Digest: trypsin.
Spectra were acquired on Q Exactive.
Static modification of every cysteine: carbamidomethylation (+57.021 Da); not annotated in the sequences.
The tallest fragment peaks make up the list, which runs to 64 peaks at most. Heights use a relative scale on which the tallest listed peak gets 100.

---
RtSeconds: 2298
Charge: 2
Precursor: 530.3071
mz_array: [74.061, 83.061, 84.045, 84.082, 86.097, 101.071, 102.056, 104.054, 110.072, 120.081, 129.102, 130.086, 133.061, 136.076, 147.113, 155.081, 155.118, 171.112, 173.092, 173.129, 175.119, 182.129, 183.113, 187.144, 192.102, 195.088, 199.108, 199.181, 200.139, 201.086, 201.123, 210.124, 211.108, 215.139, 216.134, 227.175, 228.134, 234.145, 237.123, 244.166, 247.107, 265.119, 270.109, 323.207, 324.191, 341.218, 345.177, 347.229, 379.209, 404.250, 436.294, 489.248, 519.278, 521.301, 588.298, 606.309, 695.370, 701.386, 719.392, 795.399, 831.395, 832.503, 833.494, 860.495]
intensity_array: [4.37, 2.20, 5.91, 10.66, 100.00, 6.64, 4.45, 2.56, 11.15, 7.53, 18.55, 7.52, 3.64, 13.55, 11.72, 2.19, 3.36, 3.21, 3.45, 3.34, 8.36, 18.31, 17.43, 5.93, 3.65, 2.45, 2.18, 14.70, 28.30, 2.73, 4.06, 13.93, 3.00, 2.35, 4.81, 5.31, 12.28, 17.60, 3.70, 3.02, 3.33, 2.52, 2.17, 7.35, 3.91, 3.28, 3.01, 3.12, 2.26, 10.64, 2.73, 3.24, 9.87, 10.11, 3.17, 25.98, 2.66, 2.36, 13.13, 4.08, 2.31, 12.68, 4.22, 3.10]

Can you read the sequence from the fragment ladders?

The precursor ion (m/z 530.3071, charge 2+) has a neutral mass of 1058.600 Da.

y ions: C-terminus first, starting mass water plus a proton (19.018):
y1 147.113: +128.095 = K
y2 234.145: +87.032 = S
y3 347.229: +113.084 = L/I
y4 404.250: +57.021 = G
y5 519.278: +115.028 = D
y6 606.309: +87.031 = S
y7 719.392: +113.083 = L/I
From the end of the y ladder to the whole peptide (MH+): 340.21 = unidentified residues

b ladder, read from the N-terminal end, beginning with a proton (1.007):
b2 228.134: +227.127 = a mass that would fit A + R, or L/I + N, or Q + V
b3 341.218: +113.084 = L/I

What the steps support is [227.127 Da]LLSDGLSK; they leave the rest open. Leu and Ile weigh the same, so both are written L.

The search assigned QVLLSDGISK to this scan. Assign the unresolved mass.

Gap 227.127 -> QV (227.127)
Its calculated mass is 1058.597 Da, and the precursor gives 1058.600.

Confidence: very strong, 99%
Explained peaks: y1 147.11; y2 234.15; y3 347.23; y4 404.25; y5 519.28; y6 606.31; y7 719.39; b2 228.13; b3 341.22; y1-18 129.10; y1-17 130.09; y2-18 216.13; y6-18 588.30; y7-18 701.39; b2-18 210.12; b2-17 211.11; b3-18 323.21; b3-17 324.19; b4-18 436.29; b7-18 695.37; a1 101.07; a2 200.14; precursor-18^2 521.30; int(GI) 171.11; int(LS-28) 173.13; int(LS-18) 183.11; int(LL-28) 199.18; int(LS) 201.12; int(LL) 227.18; Q-17 immonium 84.05; K-17 immonium 84.08; L/I immonium 86.10